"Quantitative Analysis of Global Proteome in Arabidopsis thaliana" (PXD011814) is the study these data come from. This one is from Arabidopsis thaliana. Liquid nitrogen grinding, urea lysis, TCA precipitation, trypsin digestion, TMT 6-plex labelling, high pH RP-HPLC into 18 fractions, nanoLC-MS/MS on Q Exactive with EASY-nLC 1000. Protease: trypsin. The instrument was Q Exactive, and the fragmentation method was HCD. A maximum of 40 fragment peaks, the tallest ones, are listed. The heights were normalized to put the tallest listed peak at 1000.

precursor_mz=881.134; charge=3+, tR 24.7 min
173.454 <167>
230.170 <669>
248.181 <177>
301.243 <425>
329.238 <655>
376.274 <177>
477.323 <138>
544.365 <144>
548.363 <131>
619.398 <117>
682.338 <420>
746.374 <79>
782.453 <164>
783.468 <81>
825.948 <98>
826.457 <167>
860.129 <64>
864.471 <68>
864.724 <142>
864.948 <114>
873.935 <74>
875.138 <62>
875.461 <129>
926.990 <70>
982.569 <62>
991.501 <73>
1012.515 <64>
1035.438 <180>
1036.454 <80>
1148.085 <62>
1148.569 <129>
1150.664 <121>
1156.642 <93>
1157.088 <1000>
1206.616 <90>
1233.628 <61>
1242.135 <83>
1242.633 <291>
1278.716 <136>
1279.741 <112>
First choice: [TMT6plex]-VPFSESDRTDQPASLYAATK[TMT6plex]
Posterior probability: 99%
Modifications: a TMT 6/10/11-plex tag on the N-terminus and a TMT 6/10/11-plex tag on K20 | Molecular formula: C111[13C]8H187N27[15N]2O38 | Cleavages seen: 12 of 19 | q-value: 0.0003 | Order not shown by the fragments: P2-E5, S6-D7, R8-D10, P12-A13
Assigned peaks:
230.17: cleaved tag
301.24: a(1)+
329.24: b(1)+
376.27: y(1)+
477.32: y(2)+
548.36: y(3)+
619.40: y(4)+
682.34: b(10)++
746.37: b(11)++
782.45: y(5)+
825.95: y(13)++
826.46: y(13)++ iso1
873.94: b(14)++
875.14: precursor-H2O+++
875.46: precursor-NH3+++
926.99: y(15)++
982.57: y(7)+
991.50: b(7)+
1148.09: y(19)-H2O++
1148.57: y(19)-NH3++
1150.66: y(9)+
1157.09: y(19)++
1278.72: y(10)+